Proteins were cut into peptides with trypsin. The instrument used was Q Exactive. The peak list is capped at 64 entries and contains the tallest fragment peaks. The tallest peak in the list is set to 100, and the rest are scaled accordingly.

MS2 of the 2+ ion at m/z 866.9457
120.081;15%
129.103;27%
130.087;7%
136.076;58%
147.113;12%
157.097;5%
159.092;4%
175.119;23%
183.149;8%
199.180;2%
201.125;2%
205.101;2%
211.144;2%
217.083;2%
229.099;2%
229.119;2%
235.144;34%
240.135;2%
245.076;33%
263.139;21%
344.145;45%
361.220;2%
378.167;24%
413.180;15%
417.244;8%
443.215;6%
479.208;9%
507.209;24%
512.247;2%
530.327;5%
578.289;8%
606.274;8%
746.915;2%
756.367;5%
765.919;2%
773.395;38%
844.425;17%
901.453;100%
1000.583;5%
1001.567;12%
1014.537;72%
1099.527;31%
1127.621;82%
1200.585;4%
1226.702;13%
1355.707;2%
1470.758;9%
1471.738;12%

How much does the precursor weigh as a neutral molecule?
Neutral mass = 2 × (m/z − 1.00728) = 1731.877 Da.

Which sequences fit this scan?
YVDEVIIGAPWEVSR
Chance of being right: 99%

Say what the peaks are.
mz,ion
136.076,Y immonium
159.092,W immonium
175.119,y1
201.125,internal EV-CO
217.083,internal DE-CO
229.119,internal EV
235.144,a2
245.076,internal DE
263.139,b2
344.145,internal VDE
361.220,y3
378.167,b3
413.180,internal PWE
443.215,internal VDEV
507.209,b4
512.247,internal PWEV
606.274,b5
756.367,y6-NH3
773.395,y6
844.425,y7
901.453,y8
1014.537,y9
1127.621,y10
1226.702,y11
1470.758,y13
1471.738,b13

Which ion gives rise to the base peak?
Peak m/z 901.453 -> y8: the last 8 residues (GAPWEVSR), charge 1+.